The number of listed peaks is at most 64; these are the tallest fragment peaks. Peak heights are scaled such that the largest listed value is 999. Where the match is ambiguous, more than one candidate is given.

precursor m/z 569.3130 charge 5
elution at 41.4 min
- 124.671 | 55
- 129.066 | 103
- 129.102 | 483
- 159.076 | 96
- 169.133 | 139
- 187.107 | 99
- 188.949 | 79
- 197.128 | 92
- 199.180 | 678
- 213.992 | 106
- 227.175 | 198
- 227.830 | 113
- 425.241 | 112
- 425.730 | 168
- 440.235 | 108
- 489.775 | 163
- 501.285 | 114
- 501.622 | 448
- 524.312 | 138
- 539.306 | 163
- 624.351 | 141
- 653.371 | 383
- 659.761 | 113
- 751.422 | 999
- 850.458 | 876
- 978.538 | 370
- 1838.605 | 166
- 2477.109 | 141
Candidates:
1) IIEQAGGLATTGTQPVLDVKPEAIHQR (0.90)
Calculated mass: 2841.5349 Da
Precursor mass error: -2.2 ppm
Intensity explained: 72%
Cleavages seen: 8 of 26
Protein match: Fructose-1,6-bisphosphatase isozyme 2 (FBP2, O00757)
Measured neutral mass: 2841.529 Da
Residues whose order the peaks leave open: E3-Q14, P15-V16, L17-D18, P21-E22, A23-I24, H25-R27
Ion assignments:
| m/z | ion |
|---|---|
| 440.235 | y3 |
| 624.351 | y5 |
| 850.458 | y7 |
| 425.730 | y7++ |
| 978.538 | y8 |
| 489.775 | y8++ |
| 539.306 | y9++ |
| 653.371 | y11++ |
| 751.422 | y13++ |
| 501.285 | y13+++ |
| 227.175 | b2 |
| 199.180 | a2 |
| 129.066 | int. AG |
| 159.076 | int. TG |
| 169.133 | int. PV-CO |
| 197.128 | int. PV |
| 425.241 | int. PVLD |

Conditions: Species of origin: Homo sapiens. Precursor fragmentation: HCD.